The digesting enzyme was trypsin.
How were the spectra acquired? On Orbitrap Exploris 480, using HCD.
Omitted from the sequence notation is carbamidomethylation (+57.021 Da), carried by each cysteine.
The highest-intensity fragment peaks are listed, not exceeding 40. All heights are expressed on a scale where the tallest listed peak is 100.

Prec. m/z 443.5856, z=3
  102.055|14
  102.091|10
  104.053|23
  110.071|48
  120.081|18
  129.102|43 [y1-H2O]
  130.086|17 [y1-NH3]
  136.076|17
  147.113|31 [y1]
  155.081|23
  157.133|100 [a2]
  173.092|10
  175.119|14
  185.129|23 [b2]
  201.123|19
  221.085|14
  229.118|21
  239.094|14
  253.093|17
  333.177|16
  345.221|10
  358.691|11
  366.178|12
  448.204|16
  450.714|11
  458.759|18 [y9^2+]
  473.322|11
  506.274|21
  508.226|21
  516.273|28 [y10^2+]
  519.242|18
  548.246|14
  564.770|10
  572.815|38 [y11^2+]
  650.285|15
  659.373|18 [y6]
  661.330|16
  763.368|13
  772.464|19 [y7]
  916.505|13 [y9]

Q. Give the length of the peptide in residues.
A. Residues: 13.

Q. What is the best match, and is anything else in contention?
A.
1. AILDGSIDKAPTK | near certain, 99%

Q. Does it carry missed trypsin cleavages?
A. 1 altogether: after K9.